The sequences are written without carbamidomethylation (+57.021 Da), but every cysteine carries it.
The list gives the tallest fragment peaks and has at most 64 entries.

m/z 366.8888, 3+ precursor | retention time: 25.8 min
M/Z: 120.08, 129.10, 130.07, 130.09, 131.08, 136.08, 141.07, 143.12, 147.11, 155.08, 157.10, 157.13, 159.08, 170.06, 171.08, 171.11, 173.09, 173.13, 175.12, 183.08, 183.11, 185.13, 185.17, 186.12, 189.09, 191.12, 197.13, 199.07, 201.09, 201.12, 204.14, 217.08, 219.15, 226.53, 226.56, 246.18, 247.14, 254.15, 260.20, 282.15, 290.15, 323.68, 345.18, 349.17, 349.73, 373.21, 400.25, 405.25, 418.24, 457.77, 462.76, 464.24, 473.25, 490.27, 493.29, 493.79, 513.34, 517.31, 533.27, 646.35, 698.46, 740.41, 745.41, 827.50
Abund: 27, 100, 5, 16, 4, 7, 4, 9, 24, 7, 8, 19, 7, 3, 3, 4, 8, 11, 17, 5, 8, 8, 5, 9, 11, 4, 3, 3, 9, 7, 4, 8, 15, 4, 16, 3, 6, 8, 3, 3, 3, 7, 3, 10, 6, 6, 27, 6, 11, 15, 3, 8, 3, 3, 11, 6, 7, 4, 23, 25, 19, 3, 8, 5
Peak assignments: y1-H2O (129.10) | y4 (400.25) | y1 (147.11) | a2 (157.13) | y7 (698.46) | y1-NH3 (130.09) | y9++ (457.77) | y10++ (493.29) | b9-H2O++ (418.24) | b3-H2O (254.15) | b2 (185.13) | y5 (513.34) | y8-H2O++ (405.25) | y7++ (349.73) | y8 (827.50) | y2 (246.18)
Assignment: LASEGKLPGVK (firm, 99%)
PTMs: none
Elemental formula: C49H87N13O15
Calculated monoisotopic mass: 1097.6445 Da
Intensity explained: 44%
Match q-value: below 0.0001
Protein: Small ribosomal subunit protein uS14 (rpsZ, H9UD84)
Protein positions: 47-57
Taxon: Fervidobacterium pennivorans
Residues the ladder does not order: G5-K6, P8-G9

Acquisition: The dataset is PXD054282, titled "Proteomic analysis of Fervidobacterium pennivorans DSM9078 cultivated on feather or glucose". organism=Fervidobacterium pennivorans DSM 9078. The sample: strain: DSM 9078; genome: CP003260. Protease: trypsin. The experiment used Orbitrap Exploris 480 as its mass spectrometer.